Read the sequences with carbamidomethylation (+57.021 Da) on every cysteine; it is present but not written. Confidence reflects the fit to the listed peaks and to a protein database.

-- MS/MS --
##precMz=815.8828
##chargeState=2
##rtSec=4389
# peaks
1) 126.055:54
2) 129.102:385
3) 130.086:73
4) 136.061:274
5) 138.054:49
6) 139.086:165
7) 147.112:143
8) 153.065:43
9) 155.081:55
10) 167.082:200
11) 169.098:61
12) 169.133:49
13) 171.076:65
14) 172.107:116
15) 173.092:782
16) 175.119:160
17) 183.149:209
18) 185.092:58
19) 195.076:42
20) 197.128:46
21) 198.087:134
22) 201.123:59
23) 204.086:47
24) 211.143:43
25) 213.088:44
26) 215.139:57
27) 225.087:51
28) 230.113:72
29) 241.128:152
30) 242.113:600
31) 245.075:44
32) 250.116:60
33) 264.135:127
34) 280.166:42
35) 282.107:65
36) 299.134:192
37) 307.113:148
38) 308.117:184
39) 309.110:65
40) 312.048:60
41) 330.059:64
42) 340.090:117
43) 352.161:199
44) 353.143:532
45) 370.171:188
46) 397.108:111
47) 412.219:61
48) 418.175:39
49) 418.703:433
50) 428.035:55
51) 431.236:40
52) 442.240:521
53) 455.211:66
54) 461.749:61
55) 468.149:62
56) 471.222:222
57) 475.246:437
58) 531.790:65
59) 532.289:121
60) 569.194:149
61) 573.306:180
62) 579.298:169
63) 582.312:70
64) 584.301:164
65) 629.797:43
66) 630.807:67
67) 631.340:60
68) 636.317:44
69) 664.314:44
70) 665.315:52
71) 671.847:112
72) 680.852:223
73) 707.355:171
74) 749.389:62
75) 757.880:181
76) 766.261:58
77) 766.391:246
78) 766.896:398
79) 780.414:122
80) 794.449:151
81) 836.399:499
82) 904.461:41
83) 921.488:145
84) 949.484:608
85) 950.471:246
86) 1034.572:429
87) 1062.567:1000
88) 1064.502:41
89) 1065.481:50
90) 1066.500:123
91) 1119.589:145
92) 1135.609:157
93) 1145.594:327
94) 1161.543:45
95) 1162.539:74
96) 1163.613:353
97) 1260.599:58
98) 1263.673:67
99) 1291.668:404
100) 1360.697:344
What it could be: {"ARVDHGAEIITQS(+79.97)PG": "confident"}
PTMs: phosphorylation on S13 | Elemental formula: C65H108N21O26P | Theoretical neutral mass: 1629.7512 Da | Precursor mass error: -0.1 ppm | Share of listed intensity explained: 58% | Observed mass: 1629.751 Da | Termini: one end was not made by the enzyme
Peaks accounted for:
y(2)-H2O 155.081
y(2) 173.092
internal IT-H2O 197.128
internal IT 215.139
internal TQ 230.113
y(3)-H3PO4 242.113
y(3) 340.090
internal VDH 352.161
y(4)-H3PO4 370.171
b(8)++ 418.703
b(4) 442.240
y(4) 468.149
y(5)-H3PO4 471.222
b(9)++ 475.246
b(10)++ 531.790
y(5) 569.194
b(11)-H2O++ 573.306
b(5) 579.298
b(11)++ 582.312
y(6)-H3PO4 584.301
b(6) 636.317
b(13)-H3PO4++ 680.852
b(7) 707.355
parent-H3PO4++ 766.896
b(8) 836.399
a(9) 921.488
b(9) 949.484
a(10) 1034.572
b(10) 1062.567
b(11)-H2O 1145.594
b(11) 1163.613
a(12) 1263.673
b(12) 1291.668
b(13)-H3PO4 1360.697

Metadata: The study's record names Macaca mulatta and Rattus norvegicus. Proteolytic enzyme: trypsin. The spectra were recorded on Q Exactive.